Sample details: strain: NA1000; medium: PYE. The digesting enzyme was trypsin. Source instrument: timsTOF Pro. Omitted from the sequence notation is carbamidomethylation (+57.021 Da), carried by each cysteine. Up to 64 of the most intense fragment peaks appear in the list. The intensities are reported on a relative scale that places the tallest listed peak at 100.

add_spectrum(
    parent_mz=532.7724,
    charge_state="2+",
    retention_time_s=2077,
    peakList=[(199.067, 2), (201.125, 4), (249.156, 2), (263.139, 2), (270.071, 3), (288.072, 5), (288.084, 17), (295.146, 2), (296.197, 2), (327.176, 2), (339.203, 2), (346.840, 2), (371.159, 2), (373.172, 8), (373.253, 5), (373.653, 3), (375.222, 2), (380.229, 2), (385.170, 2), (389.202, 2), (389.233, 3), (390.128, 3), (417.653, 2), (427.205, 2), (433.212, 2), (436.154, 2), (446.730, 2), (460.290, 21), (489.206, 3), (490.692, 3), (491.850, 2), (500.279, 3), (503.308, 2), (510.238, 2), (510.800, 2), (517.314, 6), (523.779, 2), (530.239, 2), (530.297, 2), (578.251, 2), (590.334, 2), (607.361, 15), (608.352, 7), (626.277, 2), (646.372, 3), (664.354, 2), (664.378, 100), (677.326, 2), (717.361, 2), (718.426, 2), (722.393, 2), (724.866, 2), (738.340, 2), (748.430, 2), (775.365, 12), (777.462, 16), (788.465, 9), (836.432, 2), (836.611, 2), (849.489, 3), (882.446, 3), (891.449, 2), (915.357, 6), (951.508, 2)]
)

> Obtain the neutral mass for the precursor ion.
Taking the proton mass 1.00728 off the m/z and then multiplying by 2 gives 1063.530 Da.

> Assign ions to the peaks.
- 373.253: y3 +VVR
- 460.290: y4 +S
- 607.361: y5 +F
- 664.378: y6 +G
- 777.462: y7 +I
- 389.233: y7 2+
- 288.084: b3 +DGD
- 590.334: y5-NH3
- 646.372: y6-H2O
- 380.229: y7-H2O 2+
- 270.071: b3-H2O

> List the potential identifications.
DGDIGFSVVR
Match confidence: 99%

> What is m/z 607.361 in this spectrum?
The ion observed at m/z 607.361 is y5. It represents the last 5 residues (FSVVR), charge 1+.

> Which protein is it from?
4-hydroxy-tetrahydrodipicolinate reductase (dapB, Q9A2L1), residues 188 to 197.